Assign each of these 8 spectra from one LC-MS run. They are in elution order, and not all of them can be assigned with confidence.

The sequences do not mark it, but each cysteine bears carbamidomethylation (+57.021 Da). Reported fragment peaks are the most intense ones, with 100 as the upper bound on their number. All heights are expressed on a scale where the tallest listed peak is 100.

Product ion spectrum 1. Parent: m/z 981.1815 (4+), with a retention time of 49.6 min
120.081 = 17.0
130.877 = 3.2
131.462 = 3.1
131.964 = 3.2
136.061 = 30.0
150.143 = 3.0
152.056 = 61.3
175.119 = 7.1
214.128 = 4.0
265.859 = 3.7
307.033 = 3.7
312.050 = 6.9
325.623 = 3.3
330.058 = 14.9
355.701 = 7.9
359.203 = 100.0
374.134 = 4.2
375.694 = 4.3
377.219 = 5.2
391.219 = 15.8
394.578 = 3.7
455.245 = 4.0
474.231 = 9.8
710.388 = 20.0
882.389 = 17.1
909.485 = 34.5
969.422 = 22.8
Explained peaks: y1 +R (175.12), y3 +PS (359.20), y4 +D (474.23), y8 (882.39), y9 +S (969.42), b2 +GR (214.13), b8 (710.39), b8^2 (355.70), b9^2 +A (391.22), b10 +Q (909.49), b10^2 (455.25), immonium F (120.08)
Call: GRPASLAGAQFGGSGLEDRPSSGSWGS[+79.9663]GDQSSSSFDPSR
How sure: speculative, 10%
Alternatives: GRPASLAGAQFGGSGLEDRPSSGS[+79.9663]WGSGDQSSSSFDPSR (speculative, 10%); GRPASLAGAQFGGS[+79.9663]GLEDRPSSGSWGSGDQSSSSFDPSR (speculative, 10%); GRPASLAGAQFGGSGLEDRPS[+79.9663]SGSWGSGDQSSSSFDPSR (speculative, 10%); none of these (tentative, 60%)

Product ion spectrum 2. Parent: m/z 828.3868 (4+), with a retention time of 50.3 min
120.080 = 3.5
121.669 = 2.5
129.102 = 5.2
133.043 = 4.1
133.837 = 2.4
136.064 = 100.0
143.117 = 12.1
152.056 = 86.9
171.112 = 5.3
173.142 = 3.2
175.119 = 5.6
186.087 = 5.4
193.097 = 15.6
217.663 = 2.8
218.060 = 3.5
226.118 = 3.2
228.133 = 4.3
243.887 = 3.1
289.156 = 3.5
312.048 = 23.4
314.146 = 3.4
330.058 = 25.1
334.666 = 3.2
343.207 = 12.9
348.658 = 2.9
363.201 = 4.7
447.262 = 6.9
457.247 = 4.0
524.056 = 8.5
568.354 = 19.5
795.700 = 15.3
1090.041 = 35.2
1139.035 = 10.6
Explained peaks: y1 +R (175.12), y3 +PA (343.21), y5 +PK (568.35), y20^2 (1139.04), b2 +GI (171.11), b3 +G (228.13), y20-H3PO4^2 (1090.04), a2 (143.12), int. GAG (186.09), int. GQGA (314.15), immonium F (120.08), immonium C(cam) (133.04)
Call: GIGYGQGAGCLSTDTGEHLGLQFQQS[+79.9663]PKPAR
How sure: tentative, 50%
Alternatives: none of these (tentative, 50%)

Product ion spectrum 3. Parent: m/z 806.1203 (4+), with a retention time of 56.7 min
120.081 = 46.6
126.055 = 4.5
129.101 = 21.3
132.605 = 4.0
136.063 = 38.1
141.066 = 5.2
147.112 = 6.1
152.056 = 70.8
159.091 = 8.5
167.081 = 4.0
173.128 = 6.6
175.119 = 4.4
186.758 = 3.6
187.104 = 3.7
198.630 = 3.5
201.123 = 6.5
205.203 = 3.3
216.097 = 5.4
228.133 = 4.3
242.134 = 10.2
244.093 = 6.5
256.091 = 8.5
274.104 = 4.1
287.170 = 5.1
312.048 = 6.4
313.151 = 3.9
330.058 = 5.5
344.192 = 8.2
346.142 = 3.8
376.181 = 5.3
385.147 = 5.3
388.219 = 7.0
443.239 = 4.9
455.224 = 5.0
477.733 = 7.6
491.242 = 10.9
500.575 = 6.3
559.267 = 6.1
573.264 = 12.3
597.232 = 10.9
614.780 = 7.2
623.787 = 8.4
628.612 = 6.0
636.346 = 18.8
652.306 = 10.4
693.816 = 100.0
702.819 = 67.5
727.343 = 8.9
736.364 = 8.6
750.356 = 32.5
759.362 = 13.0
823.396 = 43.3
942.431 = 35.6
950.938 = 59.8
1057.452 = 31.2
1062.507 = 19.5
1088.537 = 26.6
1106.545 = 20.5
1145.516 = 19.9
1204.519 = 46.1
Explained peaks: y1 +K (147.11), y3 +S[+79.9663]A (385.15), y6 +IQT (727.34), y8 +TN (942.43), y9 +D (1057.45), y10 +F (1204.52), b6 (636.35), b9 +CWY (1145.52), b9^2 (573.26), b10^2 +T (623.79), b11^2 +G (652.31), b12^2 +T (702.82), b13^2 +L (759.36), b14^2 +Q (823.40), y1-H2O (129.10), y2-NH3 (201.12), y3-H3PO4 (287.17), y4-H3PO4 (388.22), y5-NH3 (597.23), y10-H3PO4 (1106.55), b10-H2O^2 (614.78), b12-H2O^2 (693.82), b13-H2O^2 (750.36), b17-H2O^2 (950.94), int. TN (216.10), int. NI (228.13), int. QD (244.09), int. DGT-H2O (256.09), int. DGT (274.10), immonium F (120.08), immonium W (159.09)
Call: KGDVVHCWYTGTLQDGTVFDTNIQTS[+79.9663]AK
How sure: good, 95%
Alternatives: nothing close
Mods: phosphorylation on S26; Explained intensity: 70%; Cleavages seen: 13 of 27

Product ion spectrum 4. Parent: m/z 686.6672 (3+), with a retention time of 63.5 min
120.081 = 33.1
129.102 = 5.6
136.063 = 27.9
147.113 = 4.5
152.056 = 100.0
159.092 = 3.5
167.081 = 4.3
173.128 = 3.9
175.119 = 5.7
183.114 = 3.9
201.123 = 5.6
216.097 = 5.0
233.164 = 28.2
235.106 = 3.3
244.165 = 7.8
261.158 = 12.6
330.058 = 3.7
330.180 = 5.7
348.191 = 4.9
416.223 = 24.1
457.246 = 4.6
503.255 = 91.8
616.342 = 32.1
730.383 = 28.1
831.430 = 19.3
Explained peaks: y1 +R (175.12), y4 +GPS (416.22), y5 +S (503.26), y6 +L (616.34), y7 +N (730.38), y8 +T (831.43), b2 +LF (261.16), b3 +S (348.19), b3-H2O (330.18), a2 (233.16), int. SL-CO (173.13), int. SL-H2O (183.11), int. SL (201.12), int. TN (216.10), int. FS (235.11), immonium F (120.08)
Call: LFSLSNPS[+79.9663]LSTTNLSGPSR
How sure: speculative, 30%
Alternatives: LFSLSNPSLS[+79.9663]TTNLSGPSR (speculative, 30%); LFSLS[+79.9663]NPSLSTTNLSGPSR (speculative, 15%); LFSLSNPSLST[+79.9663]TNLSGPSR (speculative, 5%)

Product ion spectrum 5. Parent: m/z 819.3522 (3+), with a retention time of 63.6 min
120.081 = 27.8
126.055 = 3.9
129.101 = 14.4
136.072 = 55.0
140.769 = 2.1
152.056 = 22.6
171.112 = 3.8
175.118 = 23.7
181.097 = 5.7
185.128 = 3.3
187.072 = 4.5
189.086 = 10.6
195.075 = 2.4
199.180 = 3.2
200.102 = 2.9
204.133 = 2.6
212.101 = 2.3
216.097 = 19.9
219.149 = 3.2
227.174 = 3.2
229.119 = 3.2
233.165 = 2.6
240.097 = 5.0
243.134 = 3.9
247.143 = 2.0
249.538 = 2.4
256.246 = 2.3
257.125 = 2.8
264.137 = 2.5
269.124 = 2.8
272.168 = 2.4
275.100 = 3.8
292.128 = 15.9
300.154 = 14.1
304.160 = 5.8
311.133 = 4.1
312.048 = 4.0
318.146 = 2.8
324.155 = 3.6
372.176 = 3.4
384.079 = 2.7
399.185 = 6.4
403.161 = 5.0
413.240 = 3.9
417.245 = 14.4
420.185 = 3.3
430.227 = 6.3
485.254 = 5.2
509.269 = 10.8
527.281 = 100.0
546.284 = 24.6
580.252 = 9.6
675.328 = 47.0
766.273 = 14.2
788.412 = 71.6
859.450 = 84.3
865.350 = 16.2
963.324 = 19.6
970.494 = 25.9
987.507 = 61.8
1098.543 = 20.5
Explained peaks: y1 +R (175.12), y2 +E (304.16), y3 +I (417.25), y4 +E (546.28), y5 +E (675.33), y6 +L (788.41), y7 +A (859.45), y7^2 (430.23), y8 +Q (987.51), b3 +SES[+79.9663] (384.08), b8 (963.32), y8-H2O^2 (485.25), y9-NH3 (1098.54), b7-H3PO4 (766.27), b8-H3PO4 (865.35), a2 (189.09), int. AL (185.13), int. QA (200.10), int. SQ (216.10), int. LE (243.13), int. QQ (257.13), int. QY (292.13), int. MVS (318.15), int. LEE (372.18), int. QYQ (420.19), int. PDHMV (580.25)
Call: SES[+79.9663]PDHMVSQYQQALEEIER
How sure: fair, 65%
Alternatives: S[+79.9663]ESPDHMVSQYQQALEEIER (speculative, 35%)

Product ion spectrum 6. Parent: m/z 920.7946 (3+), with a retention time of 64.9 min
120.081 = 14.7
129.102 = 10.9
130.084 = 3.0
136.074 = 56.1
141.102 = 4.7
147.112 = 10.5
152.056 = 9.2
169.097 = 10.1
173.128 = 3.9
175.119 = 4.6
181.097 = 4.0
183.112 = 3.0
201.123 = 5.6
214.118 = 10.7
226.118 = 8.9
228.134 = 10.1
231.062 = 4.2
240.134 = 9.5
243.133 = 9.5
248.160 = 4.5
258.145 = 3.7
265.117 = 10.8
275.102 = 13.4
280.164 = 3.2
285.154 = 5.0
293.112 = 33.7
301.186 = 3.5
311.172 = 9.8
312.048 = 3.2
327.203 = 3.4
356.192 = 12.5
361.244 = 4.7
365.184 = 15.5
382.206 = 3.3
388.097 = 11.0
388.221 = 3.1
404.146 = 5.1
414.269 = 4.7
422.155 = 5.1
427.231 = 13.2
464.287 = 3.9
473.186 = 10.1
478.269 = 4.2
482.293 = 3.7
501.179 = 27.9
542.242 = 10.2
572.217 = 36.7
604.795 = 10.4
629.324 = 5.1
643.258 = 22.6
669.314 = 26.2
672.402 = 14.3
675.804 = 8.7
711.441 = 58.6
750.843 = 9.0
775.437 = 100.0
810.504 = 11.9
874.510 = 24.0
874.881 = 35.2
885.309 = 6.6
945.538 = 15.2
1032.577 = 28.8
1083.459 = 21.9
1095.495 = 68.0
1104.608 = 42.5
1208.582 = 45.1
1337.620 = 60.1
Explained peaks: y1 +K (147.11), y3 +AM[+15.9949] (365.18), y4 +L (478.27), y7 +PTV (775.44), y7^2 (388.22), y8 +V (874.51), y9 +A (945.54), y10 +S (1032.58), b10 (1095.50), b11 +I (1208.58), b11^2 (604.80), b12 +E (1337.62), b12^2 (669.31), b13^2 +Y (750.84), y1-H2O (129.10), y1-NH3 (130.08), y3-CH4SO (301.19), y4-CH4SO (414.27), y7-CH4SO (711.44), y8-CH4SO (810.50), int. TV-CO (173.13), int. TV-H2O (183.11), int. TV (201.12), int. DD (231.06), int. VSA-H2O (240.13), int. IE (243.13), int. VSA (258.15), int. EY-CO (265.12), int. EY-H2O (275.10), int. EY (293.11), int. EYE-H2O (404.15), int. EYE (422.16), int. PTVLA (482.29), immonium Y (136.07)
Call: VDIDDHTDLAIEYEVSAVPTVLAM[+15.9949]K
How sure: good, 90%
Alternatives: nothing close
Mods: oxidation on M24; Explained intensity: 63%; Cleavages seen: 11 of 24

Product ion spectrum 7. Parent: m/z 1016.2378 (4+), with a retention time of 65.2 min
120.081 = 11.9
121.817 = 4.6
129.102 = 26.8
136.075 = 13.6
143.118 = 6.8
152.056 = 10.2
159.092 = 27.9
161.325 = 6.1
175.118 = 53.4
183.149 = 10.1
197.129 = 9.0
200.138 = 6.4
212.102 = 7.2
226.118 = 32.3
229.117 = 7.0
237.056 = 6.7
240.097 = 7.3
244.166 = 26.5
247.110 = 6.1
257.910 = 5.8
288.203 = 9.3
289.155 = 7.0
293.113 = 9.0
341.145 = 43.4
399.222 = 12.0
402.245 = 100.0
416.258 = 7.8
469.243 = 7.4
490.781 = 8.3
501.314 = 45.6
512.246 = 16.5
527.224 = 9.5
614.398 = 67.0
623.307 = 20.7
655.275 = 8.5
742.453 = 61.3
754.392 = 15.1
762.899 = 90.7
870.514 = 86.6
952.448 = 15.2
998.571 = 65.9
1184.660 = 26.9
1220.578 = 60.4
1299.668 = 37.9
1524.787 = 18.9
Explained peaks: y1 +R (175.12), y2 +I (288.20), y3 +N (402.25), y4 +V (501.31), y5 +L (614.40), y6 +Q (742.45), y7 +Q (870.51), y8 +Q (998.57), y9 +W (1184.66), y10 +D (1299.67), y12 +PQ (1524.79), y12^2 (762.90), y12-NH3^2 (754.39), b23-H3PO4^2 (1220.58), a2 (143.12), int. VP (197.13), int. PQ (226.12), int. YE (293.11), int. PQD (341.15), int. PVWE (512.25), int. PQDW (527.22), immonium Y (136.08), immonium W (159.09)
Call: VAYEGS[+79.9663]DSEKGEGAEPLKVPVWEPQDWQQQLVNIR
How sure: tentative, 45%
Alternatives: VAYEGSDS[+79.9663]EKGEGAEPLKVPVWEPQDWQQQLVNIR (tentative, 40%)

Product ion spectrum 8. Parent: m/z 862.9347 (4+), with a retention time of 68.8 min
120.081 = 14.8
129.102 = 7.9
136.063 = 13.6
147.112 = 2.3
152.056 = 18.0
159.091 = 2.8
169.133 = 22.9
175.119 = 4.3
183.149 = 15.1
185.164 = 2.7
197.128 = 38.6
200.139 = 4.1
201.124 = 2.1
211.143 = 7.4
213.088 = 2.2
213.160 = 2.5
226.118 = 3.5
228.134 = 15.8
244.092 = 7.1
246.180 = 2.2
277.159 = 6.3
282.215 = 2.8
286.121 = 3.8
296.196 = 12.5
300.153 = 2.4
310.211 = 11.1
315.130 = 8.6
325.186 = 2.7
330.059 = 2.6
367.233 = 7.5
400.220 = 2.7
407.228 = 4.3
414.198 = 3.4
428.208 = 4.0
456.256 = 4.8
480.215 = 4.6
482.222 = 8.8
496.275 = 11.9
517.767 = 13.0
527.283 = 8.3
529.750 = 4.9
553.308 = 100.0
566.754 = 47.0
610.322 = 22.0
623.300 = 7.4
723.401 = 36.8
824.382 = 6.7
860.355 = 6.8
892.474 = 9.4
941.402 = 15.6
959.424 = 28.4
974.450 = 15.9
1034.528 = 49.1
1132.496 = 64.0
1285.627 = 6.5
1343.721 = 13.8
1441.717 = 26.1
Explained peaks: y1 +R (175.12), y4 +PPS (456.26), y5 +P (553.31), y5^2 (277.16), y10 (1132.50), y10^2 (566.75), y11^2 +I (623.30), y13 +PV (1441.72), b8 (860.36), b9 +V (959.42), b12 +VVQ (1285.63), y8-H3PO4 (824.38), y10-H3PO4 (1034.53), y10-H3PO4^2 (517.77), y13-H3PO4 (1343.72), b3-H2O (286.12), int. PV-CO (169.13), int. IP-CO (183.15), int. VI-CO (185.16), int. PV (197.13), int. VQ-CO (200.14), int. LS (201.12), int. IP (211.14), int. VI (213.16), int. QP (226.12), int. VQ (228.13), int. NE (244.09), int. PVV (296.20), int. VAE (300.15), int. IPV (310.21), int. AEN (315.13), int. VQP (325.19), int. PVVA (367.23), int. VAEN (414.20), int. PVVAE (496.28), int. PVVAEN (610.32)
Call: ATMAQNENVVVQPVVAENIPVIPLSDS[+79.9663]PPPSR
How sure: tentative, 55%
Alternatives: ATMAQNENVVVQPVVAENIPVIPLS[+79.9663]DSPPPSR (speculative, 35%)

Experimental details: The origin of the sample is Homo sapiens. The sample: material: cancer cell line. Proteolysis: trypsin. Mass spectrometer used: Q Exactive Plus.